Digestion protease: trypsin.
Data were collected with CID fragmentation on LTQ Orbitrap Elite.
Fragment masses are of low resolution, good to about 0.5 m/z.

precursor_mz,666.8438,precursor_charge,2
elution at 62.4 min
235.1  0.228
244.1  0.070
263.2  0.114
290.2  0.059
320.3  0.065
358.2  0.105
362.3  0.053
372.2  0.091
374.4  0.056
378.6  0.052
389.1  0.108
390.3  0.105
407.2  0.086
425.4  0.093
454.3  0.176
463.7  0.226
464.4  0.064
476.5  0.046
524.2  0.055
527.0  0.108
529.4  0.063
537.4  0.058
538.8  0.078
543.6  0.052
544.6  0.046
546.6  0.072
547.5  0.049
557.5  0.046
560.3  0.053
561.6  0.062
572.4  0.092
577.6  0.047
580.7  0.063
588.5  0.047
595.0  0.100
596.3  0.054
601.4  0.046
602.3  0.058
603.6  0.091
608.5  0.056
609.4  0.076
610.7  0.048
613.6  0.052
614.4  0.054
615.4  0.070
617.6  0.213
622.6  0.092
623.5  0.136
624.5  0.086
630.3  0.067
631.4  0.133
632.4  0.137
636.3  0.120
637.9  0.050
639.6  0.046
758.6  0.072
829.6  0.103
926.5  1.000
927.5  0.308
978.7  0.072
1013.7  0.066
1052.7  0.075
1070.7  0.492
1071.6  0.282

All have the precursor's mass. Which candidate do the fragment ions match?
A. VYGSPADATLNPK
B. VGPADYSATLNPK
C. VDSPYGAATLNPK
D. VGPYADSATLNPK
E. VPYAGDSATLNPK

Answer: A
The b and y ions that match come to 13 for A, 6 for B, 5 for C, 6 for D and 5 for E.

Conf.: 0.99
Ion assignments: 926.5 -> y9 | 1070.7 -> y11 | 927.5 -> y9 M+1 | 1071.6 -> y11 M+1 | 235.1 -> a2 | 463.7 -> y9 2+ | 617.6 -> y12 2+ | 454.3 -> y4-NH3 | 263.2 -> b2 | 389.1 -> b4-H2O | 527.0 -> y11-H2O 2+ | 358.2 -> y3 | 829.6 -> y8 | 572.4 -> y5 | 407.2 -> b4 | 244.1 -> y2 | 320.3 -> b3